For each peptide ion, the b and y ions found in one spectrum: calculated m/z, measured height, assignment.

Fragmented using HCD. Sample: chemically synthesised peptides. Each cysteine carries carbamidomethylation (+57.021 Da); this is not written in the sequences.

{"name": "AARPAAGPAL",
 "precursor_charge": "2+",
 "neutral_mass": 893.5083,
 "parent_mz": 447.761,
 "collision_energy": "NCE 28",
 "peakList": [[132.1019,13,"y1"],[203.1390,1,"y2"],[298.1692,8,"b7(2+)"],[299.1826,5,"b3"],[300.1918,9,"y3"],[346.6956,22,"b8(2+)"],[357.2133,3,"y4"],[382.2141,6,"b9(2+)"],[467.2725,4,"b5"],[538.3096,11,"b6"],[595.3311,100,"b7"],[596.3402,26,"y7"],[692.3839,2,"b8"],[752.4413,1,"y8"],[763.4210,36,"b9"]]}

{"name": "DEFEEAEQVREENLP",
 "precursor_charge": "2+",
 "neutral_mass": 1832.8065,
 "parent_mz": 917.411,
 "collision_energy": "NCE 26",
 "peakList": [[116.0706,47,"y1"],[229.1547,25,"y2"],[245.0768,38,"b2"],[392.1452,27,"b3"],[521.1878,23,"b4"],[650.2304,20,"b5"],[681.7941,13,"b11(2+)"],[721.2675,18,"b6"],[746.3154,19,"b12(2+)"],[757.3839,45,"y6"],[803.3368,35,"b13(2+)"],[850.3101,19,"b7"],[856.4523,15,"y7"],[859.8788,100,"b14(2+)"],[978.3687,13,"b8"],[984.5109,20,"y8"],[1077.4371,20,"b9"],[1113.5535,16,"y9"],[1184.5906,19,"y10"],[1233.5382,8,"b10"],[1313.6332,8,"y11"],[1362.5808,4,"b11"],[1442.6758,5,"y12"],[1491.6234,6,"b12"]]}

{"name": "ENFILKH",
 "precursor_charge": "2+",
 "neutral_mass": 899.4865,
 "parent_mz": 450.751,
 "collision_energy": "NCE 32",
 "peakList": [[156.0768,100,"y1"],[244.0928,16,"b2"],[284.1717,17,"y2"],[329.2078,5,"y5(2+)"],[386.2292,3,"y6(2+)"],[391.1612,7,"b3"],[397.2558,21,"y3"],[504.2453,1,"b4"],[510.3398,14,"y4"],[657.4083,10,"y5"],[771.4512,2,"y6"]]}

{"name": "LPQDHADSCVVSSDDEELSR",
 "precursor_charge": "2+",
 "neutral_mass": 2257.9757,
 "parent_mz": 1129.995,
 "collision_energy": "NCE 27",
 "peakList": [[454.2296,33,"b4"],[591.2885,33,"b5"],[662.3256,33,"b6"],[777.3526,67,"b7"],[903.3840,67,"y16(2+)"],[1024.9268,33,"y18(2+)"],[1037.4382,100,"y9"],[1073.4531,100,"y19(2+)"],[1136.5066,33,"y10"],[1222.5521,33,"b11"],[1482.6377,33,"y13"],[1597.6647,33,"y14"]]}

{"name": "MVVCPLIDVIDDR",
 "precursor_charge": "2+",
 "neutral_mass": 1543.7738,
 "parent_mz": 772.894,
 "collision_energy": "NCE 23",
 "peakList": [[175.1190,2,"y1"],[231.1162,36,"b2"],[290.1459,7,"y2"],[330.1846,28,"b3"],[405.1729,6,"y3"],[490.2152,42,"b4"],[518.2569,6,"y4"],[528.2902,16,"y9(2+)"],[587.2680,2,"b5"],[608.3055,57,"y10(2+)"],[617.3253,5,"y5"],[657.8397,47,"y11(2+)"],[700.3521,5,"b6"],[707.3740,4,"y12(2+)"],[732.3522,20,"y6"],[813.4362,9,"b7"],[845.4363,8,"y7"],[928.4631,2,"b8"],[958.5204,4,"y8"],[1027.5315,3,"b9"],[1055.5731,100,"y9"],[1140.6156,2,"b10"],[1215.6038,28,"y10"],[1255.6425,1,"b11"],[1314.6722,15,"y11"]]}